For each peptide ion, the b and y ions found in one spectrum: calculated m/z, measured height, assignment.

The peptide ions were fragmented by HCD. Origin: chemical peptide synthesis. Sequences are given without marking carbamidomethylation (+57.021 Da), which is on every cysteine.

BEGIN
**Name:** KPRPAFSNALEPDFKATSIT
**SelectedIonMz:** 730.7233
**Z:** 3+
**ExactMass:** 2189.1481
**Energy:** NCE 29
       mz    I(rel)       ion
  485.267      1.00    b(9)²⁺
  606.330      0.74   b(11)²⁺
  979.509      0.54      y(9)
  541.809      0.53   b(10)²⁺
  490.258      0.29    y(9)²⁺
  449.748      0.28    b(8)²⁺
 1211.653      0.25     b(11)
  969.526      0.24      b(9)
  120.066      0.18      y(1)
  747.378      0.11   y(14)²⁺
 1082.611      0.11     b(10)
  767.430      0.09      y(7)
  898.489      0.08      b(8)
 1108.552      0.07     y(10)
  233.150      0.05      y(2)
  620.361      0.05      y(6)
 1036.052      0.05   b(19)²⁺
  697.414      0.04      b(6)
  712.370      0.04   b(13)²⁺
  785.904      0.04   b(14)²⁺
  882.457      0.04      y(8)
  885.470      0.04   b(16)²⁺
  382.256      0.03      b(3)
  421.229      0.03      y(4)
  784.446      0.03      b(7)
  392.727      0.02    b(7)²⁺
  441.732      0.02    y(8)²⁺
  935.994      0.02   b(17)²⁺
 1221.636      0.02     y(11)
  226.155      0.01      b(2)
  349.211      0.01    b(6)²⁺
  654.857      0.01   b(12)²⁺
  849.952      0.01   b(15)²⁺
 1423.733      0.01     b(13)
END

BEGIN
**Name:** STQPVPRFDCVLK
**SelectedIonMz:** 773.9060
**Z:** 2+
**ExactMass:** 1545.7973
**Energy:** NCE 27
       mz    I(rel)       ion
 1230.666      1.00     y(10)
  615.837      0.88   y(10)²⁺
 1287.615      0.67     b(11)
 1400.699      0.59     b(12)
  260.197      0.56      y(2)
  147.113      0.47      y(1)
 1034.545      0.46      y(8)
 1028.516      0.42      b(9)
  519.296      0.41      y(4)
  679.866      0.27   y(11)²⁺
  594.777      0.25   b(10)²⁺
  644.311      0.18   b(11)²⁺
  317.146      0.17      b(3)
 1188.547      0.17     b(10)
  730.390      0.12   y(12)²⁺
  414.198      0.11      b(4)
  700.853      0.11   b(12)²⁺
  189.087      0.10      b(2)
  513.267      0.10      b(5)
 1133.614      0.08      y(9)
  359.265      0.07      y(3)
  517.776      0.05    y(8)²⁺
  766.421      0.05      b(7)
  634.323      0.04      y(5)
END

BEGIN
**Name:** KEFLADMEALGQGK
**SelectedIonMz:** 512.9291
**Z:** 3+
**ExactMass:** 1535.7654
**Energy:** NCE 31
       mz    I(rel)       ion
  389.214      1.00      y(4)
  573.336      0.88      y(6)
  704.361      0.85      b(6)
  502.298      0.58      y(5)
  702.378      0.33      y(7)
  835.402      0.31      b(7)
  964.444      0.27      b(8)
 1035.482      0.24      b(9)
  204.134      0.23      y(2)
  589.334      0.17      b(5)
  518.297      0.16      b(4)
  332.193      0.08      y(3)
  251.653      0.07    y(5)²⁺
  258.145      0.06      b(2)
  833.419      0.06      y(8)
  147.113      0.05      y(1)
  405.213      0.05      b(3)
  948.445      0.03      y(9)
  417.213      0.02    y(8)²⁺
  482.726      0.02    b(8)²⁺
END